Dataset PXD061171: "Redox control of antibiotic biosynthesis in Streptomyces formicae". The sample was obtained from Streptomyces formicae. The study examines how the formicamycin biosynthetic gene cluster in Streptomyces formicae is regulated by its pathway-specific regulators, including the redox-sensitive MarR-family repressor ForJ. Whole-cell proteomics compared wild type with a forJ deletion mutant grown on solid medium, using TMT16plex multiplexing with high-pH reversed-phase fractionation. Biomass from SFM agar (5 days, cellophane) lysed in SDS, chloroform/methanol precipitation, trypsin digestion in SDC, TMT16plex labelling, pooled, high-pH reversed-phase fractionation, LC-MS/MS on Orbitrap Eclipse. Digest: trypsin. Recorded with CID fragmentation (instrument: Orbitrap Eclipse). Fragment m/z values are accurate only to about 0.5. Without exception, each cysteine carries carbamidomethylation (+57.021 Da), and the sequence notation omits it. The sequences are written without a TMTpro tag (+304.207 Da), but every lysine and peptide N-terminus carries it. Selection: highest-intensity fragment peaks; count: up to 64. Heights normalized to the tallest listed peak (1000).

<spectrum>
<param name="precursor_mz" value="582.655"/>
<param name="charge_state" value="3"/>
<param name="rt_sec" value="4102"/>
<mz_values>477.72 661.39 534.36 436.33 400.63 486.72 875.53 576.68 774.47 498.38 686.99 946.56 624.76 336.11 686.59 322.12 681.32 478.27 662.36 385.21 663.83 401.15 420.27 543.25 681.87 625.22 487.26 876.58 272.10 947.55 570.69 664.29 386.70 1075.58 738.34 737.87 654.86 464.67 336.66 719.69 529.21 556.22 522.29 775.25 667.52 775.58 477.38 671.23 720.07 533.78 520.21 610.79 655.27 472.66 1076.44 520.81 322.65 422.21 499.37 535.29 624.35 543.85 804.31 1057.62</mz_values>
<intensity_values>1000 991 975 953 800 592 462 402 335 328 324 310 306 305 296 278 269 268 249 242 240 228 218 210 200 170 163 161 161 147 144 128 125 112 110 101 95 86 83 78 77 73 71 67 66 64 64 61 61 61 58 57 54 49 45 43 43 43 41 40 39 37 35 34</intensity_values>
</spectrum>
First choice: DGGHEATIYLLPR
Estimated confidence: 99%
PTMs: only the fixed ones
Elemental formula: C72[13C]7H125N19[15N]2O23
Bond coverage: 11 of 12
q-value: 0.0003
Source protein: Xaa-Pro aminopeptidase (KY5_3975, A0A291QC02)
Stretches of unproven order: P12-R13
Peak labels: 272.10 [y2], 336.11 [b4 2+], 385.21 [y3], 400.63 [b5 2+], 420.27 [b1], 436.33 [b6 2+], 477.38 [b2], 477.72 [b7-H2O 2+], 486.72 [b7 2+], 498.38 [y4], 499.37 [y4 isotope], 534.36 [b3], 535.29 [b3 isotope], 543.25 [b8 2+], 576.68 [parent-H2O 3+], 624.76 [b9 2+], 654.86 [y12-H2O 2+], 661.39 [y5], 662.36 [y5 isotope], 663.83 [y12 2+], 671.23 [b4], 681.32 [b10 2+], 738.34 [b11 2+], 774.47 [y6], 875.53 [y7], 876.58 [y7 isotope], 946.56 [y8], 947.55 [y8 isotope], 1075.58 [y9], 1076.44 [y9 isotope]